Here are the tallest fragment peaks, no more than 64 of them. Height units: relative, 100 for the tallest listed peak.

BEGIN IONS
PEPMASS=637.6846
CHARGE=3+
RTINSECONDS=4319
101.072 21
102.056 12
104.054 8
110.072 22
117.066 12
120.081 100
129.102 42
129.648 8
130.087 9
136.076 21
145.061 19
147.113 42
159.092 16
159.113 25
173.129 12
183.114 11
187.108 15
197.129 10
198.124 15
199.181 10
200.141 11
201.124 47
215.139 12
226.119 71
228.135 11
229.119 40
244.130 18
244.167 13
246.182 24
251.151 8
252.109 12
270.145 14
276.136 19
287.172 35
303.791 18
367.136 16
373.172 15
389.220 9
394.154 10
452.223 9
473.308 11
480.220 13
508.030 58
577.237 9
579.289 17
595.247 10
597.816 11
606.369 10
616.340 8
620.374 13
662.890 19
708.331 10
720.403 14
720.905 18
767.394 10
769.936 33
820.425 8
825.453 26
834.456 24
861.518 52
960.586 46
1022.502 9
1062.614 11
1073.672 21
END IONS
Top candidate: GSVEVN[+0.9840]NHLVGALFQVVK (45%) / GSVEVN[+0.9840]NHLVGAIFQVVK (45%)
Peak assignments for the first candidate: 147.113: y1+, 246.182: y2+, 173.129: y3++, 473.308: y4+, 620.374: y5+, 861.518: y8+, 960.586: y9+, 1073.672: y10+, 662.890: y12++, 720.403: y13++, 769.936: y14++, 834.456: y15++, 145.061: b2+, 244.130: b3+, 373.172: b4+, 129.102: y1-H2O+, 130.087: y1-NH3+, 825.453: y15-H2O++, 226.119: b3-H2O+, 117.066: a2+, 159.113: int. SV-CO, 187.108: int. SV, 200.141: int. QV-CO, 201.124: int. VE-CO, 228.135: int. QV, 229.119: int. VE, 251.151: int. HL, 252.109: int. NH, 276.136: int. FQ, 367.136: int. N[+0.9840]NH, 389.220: int. LFQ, 480.220: int. N[+0.9840]NHL, 101.072: imm. Q, 102.056: imm. E, 110.072: imm. H, 120.081: imm. F, 720.905: y13++ 13C

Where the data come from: Taxonomy: Actinia fragacea. Conditions of this sample: extract: SDT buffer protein extract, trypsin digest. Digestion was done with trypsin. Instrument = Q Exactive HF; fragmentation = HCD.